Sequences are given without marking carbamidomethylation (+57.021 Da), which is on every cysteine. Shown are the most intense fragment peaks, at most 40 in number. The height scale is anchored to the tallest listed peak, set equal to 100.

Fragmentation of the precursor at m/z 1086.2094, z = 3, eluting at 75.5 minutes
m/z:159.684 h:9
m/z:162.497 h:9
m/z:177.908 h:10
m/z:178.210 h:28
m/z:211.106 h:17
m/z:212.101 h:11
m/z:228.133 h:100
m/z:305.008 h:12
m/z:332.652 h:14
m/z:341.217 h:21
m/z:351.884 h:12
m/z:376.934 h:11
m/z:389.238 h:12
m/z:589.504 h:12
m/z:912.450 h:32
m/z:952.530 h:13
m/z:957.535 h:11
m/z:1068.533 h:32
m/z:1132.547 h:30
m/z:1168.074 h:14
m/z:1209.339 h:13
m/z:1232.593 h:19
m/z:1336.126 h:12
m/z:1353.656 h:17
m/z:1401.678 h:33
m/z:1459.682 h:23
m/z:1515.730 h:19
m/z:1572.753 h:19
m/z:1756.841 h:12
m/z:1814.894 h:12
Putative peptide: VQLNPLEEASAYQQLLDEFGVTHDELAAR (confidence 90%)
Chemical formula: C143H222N38O49
Precursor error: +0.5 ppm
Matched intensity: 49%
Protein: Chromosome-partitioning protein parB (parB, I7GC04)
Organism: Mycolicibacterium smegmatis
Measured neutral mass: 3255.606 Da
Stretches of unproven order: V1-Q2, P5-L15, D17-F19, G20-V21, T22-R29
Peak annotations:
228.133 → b2
1401.678 → y25 2+
1068.533 → y10
912.450 → y8
1459.682 → y13
341.217 → b3
1572.753 → y14
211.106 → b2-NH3
212.101 → internal-NP

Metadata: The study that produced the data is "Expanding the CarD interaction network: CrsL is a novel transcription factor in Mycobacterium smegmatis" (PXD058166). In terms of species, the sample is from Mycolicibacterium smegmatis. Recorded for this sample: material: cells; genotype: ApeB-FLAG; treatment: anhydrotetracycline induction; dose: 10 ng/mL anhydrotetracycline; time: stationary phase (24 h); medium: Middlebrook 7H9 with 0.2% glycerol and 0.05% Tween 80; extract: anti-FLAG immunoprecipitation eluate. The proteins were cleaved with trypsin. These are HCD spectra acquired on Orbitrap Fusion Lumos.